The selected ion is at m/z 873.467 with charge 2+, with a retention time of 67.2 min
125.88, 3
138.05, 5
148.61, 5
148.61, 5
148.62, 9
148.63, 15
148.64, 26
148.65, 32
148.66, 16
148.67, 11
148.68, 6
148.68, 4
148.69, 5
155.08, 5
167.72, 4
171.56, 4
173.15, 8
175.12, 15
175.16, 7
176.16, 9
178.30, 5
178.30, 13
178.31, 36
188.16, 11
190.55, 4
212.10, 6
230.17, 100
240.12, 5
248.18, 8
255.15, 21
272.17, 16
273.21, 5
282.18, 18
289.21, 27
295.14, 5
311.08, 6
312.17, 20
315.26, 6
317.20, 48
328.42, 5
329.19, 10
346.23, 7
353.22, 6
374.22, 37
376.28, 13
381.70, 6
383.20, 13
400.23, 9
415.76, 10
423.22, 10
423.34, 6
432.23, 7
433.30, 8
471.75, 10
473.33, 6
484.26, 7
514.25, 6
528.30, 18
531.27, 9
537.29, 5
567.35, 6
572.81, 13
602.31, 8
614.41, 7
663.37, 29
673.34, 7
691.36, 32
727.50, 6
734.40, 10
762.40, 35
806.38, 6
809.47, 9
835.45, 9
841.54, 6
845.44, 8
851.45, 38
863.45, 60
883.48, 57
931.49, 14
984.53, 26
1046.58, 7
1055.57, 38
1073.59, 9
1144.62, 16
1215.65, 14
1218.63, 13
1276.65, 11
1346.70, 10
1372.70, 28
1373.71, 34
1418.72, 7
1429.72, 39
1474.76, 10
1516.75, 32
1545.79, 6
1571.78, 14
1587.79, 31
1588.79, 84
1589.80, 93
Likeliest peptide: [TMT6plex]-SGPGYATPLAAMAGPR [0.99]
Molecular formula: C74[13C]4H125N20[15N]O22S; Explained intensity: 54%; Precursor neutral mass: 1744.919 Da
Peak identities: internal-GP 155.08, y1 175.12, internal-GPG 212.10, intact tag 230.17, y2-17 255.15, y2 272.17, internal-PLA 282.18, a1 289.21, y3-17 312.17, b1 317.20, y3 329.19, a2 346.23, internal-PLAA 353.22, b2 374.22, y4-17 383.20, y4 400.23, y10-17^2 484.26, y5-17 514.25, b4 528.30, y5 531.27, y6 602.31, a5 663.37, y7 673.34, b5 691.36, a6 734.40, b6 762.40, a7 835.45, b7-18 845.44, b7 863.45, y9 883.48, y10 984.53, y11 1055.57, b9 1073.59, b10 1144.62, b11 1215.65, y12 1218.63, b12 1346.70, y14 1372.70, y14+i 1373.71, y15 1429.72, b14 1474.76

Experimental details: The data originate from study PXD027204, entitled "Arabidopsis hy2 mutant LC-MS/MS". The biological source of the sample is Arabidopsis thaliana. The sample: strain: Col-4; material: seedlings; genotype: wild type; medium: half-strength Murashige and Skoog, 1% sucrose, agar; fraction: 5. Peptides were produced with trypsin as the protease. Recorded with HCD fragmentation (instrument: Orbitrap Fusion Lumos).